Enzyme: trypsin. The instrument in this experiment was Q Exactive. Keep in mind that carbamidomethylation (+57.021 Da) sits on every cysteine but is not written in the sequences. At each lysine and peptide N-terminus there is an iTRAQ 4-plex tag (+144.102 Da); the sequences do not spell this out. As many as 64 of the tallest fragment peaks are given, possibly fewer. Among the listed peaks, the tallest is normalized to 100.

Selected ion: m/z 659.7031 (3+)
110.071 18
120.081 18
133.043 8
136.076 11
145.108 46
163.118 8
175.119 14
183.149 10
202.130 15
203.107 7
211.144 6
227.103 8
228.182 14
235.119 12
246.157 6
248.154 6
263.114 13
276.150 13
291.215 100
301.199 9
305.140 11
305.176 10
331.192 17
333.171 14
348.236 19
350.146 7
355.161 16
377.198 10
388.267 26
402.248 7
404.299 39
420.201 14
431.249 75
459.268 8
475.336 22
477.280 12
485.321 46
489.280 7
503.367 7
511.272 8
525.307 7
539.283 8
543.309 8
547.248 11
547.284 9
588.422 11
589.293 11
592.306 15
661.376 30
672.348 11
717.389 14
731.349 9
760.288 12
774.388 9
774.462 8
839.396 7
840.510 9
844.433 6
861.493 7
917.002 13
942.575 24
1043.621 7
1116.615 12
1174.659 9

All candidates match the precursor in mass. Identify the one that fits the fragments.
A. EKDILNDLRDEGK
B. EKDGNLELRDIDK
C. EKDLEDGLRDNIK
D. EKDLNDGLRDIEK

Which one? A, EKDILNDLRDEGK.

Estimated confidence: 0.99
Peak assignments:
145.108	intact tag
246.157	a1
291.215	y1
331.192	b3²⁺
348.236	y2
431.249	y6²⁺
459.268	y3-H2O
477.280	y3
592.306	y4
661.376	b3
774.462	b4
861.493	y6
1116.615	b7